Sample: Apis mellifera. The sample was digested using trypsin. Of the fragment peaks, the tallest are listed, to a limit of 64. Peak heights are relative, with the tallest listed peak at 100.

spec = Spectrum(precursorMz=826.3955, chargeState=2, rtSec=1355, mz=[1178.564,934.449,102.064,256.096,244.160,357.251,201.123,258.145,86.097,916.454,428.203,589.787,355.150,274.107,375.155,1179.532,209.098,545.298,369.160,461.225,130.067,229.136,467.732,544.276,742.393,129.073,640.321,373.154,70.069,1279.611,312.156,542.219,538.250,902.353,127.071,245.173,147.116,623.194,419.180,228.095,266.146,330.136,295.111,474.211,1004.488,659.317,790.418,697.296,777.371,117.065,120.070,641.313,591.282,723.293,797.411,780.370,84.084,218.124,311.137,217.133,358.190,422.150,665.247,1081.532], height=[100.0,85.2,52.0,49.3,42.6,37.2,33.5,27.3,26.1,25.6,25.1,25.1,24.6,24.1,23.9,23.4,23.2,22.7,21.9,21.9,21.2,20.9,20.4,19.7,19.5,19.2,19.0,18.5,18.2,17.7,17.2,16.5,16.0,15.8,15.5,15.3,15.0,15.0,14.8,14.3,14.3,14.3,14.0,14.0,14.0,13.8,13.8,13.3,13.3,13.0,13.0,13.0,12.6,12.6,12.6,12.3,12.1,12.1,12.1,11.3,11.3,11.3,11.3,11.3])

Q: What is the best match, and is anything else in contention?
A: GSEVTPFPGIEFDEK
Confidence in the match: very high

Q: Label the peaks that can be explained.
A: 84.084 imm K-NH3 | 86.097 imm L/I | 117.065 a2 | 147.116 y1 | 256.096 b3-H2O | 258.145 y2-H2O | 274.107 b3 | 355.150 b4-H2O | 467.732 y8^2 | 474.211 b5 | 538.250 y4 | 544.276 int PGIEF | 589.787 y10^2 | 640.321 y11^2 | 780.370 y6 | 797.411 b8-H2O | 916.454 y8-H2O | 934.449 y8 | 1081.532 y9 | 1178.564 y10 | 1279.611 y11

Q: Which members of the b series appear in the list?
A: b3 and b5.

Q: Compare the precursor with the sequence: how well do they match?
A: The deviation from the calculated m/z of 826.3961 is -0.8 ppm.